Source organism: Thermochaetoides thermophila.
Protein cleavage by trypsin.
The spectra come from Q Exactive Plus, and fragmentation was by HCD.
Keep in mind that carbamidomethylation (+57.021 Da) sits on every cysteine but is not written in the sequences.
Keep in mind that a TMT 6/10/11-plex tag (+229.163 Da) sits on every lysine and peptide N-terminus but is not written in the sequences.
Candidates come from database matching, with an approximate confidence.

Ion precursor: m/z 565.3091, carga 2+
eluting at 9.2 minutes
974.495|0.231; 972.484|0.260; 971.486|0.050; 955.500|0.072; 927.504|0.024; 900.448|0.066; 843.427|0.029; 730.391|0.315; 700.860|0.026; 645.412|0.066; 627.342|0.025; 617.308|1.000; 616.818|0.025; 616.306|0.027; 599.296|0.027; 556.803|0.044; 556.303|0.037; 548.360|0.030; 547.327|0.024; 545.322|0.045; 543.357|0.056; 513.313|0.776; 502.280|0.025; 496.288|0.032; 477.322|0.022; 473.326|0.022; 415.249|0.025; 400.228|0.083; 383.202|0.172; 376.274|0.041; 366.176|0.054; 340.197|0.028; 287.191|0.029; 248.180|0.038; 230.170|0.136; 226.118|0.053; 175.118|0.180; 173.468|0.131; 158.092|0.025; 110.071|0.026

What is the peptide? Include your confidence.
GGASDLPQR
Probability correct: 0.99
Also possible: n/a

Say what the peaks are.
175.12	y1+ +R
400.23	y3+ +PQ
513.31	y4+ +L
843.43	y8+
287.19	b1+ +G
415.25	b3+ +GA
502.28	b4+ +S
617.31	b5+ +D
730.39	b6+ +L
955.50	b8+ +PQ
158.09	y1-NH3+
383.20	y3-NH3+
496.29	y4-NH3+
599.30	b5-H2O+
927.50	a8+
556.30	prec-H2O++
556.80	prec-NH3++
226.12	int. PQ
230.17	whole tag

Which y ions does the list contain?
y1, y3, y4 and y8.

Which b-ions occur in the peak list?
b1, b3, b4, b5, b6 and b8.

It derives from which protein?
Ubiquitin carboxyl-terminal hydrolase-like protein (CTHT_0026420, G0S6J3, Chaetomium thermophilum), residues 1314 to 1322.

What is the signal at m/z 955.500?
The ion at m/z 955.500 is b8+, corresponding to the first 8 residues (GGASDLPQ), charge 1+.